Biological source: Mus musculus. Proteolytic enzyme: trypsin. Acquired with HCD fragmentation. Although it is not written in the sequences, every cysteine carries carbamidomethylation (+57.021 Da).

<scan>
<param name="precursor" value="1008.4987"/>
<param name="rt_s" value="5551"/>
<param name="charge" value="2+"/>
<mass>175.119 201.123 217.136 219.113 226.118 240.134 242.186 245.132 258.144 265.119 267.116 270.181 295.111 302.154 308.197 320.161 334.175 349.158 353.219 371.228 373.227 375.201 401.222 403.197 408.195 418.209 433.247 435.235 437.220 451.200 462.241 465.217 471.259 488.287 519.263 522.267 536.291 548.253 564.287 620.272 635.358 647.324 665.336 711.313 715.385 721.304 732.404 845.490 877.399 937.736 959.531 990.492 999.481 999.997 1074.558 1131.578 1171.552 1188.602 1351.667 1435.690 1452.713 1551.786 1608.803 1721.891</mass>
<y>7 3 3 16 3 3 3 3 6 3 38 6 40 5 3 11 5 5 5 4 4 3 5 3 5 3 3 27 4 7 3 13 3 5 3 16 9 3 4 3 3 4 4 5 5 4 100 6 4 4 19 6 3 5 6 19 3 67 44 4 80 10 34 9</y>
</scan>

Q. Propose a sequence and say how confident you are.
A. YMIGVTYGGDNIPLSPYR
ID confidence: secure

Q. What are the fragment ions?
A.
y(1)+ 175.12
int VT 201.12
int MI-CO 217.14
int GVT-H2O 240.13
int MI 245.13
int GVT 258.14
int TY 265.12
a(2)+ 267.12
int IGV 270.18
b(2)+ 295.11
int MIG 302.15
int IGVT 371.23
int MIGV 401.22
b(3)+ 408.20
y(3)-NH3+ 418.21
y(3)+ 435.24
a(4)+ 437.22
b(4)+ 465.22
y(4)+ 522.27
a(5)+ 536.29
b(5)+ 564.29
b(6)-H2O+ 647.32
b(6)+ 665.34
y(6)-NH3+ 715.39
y(6)+ 732.40
y(7)+ 845.49
y(8)+ 959.53
y(9)+ 1074.56
y(10)+ 1131.58
y(11)+ 1188.60
y(12)+ 1351.67
y(13)-NH3+ 1435.69
y(13)+ 1452.71
y(14)+ 1551.79
y(15)+ 1608.80
y(16)+ 1721.89

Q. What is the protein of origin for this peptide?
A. Filamin-B (Flnb, Q80X90), residues 1588 to 1605.

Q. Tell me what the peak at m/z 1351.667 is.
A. The ion y(12)+ accounts for m/z 1351.667: the last 12 residues (YGGDNIPLSPYR), charge 1+.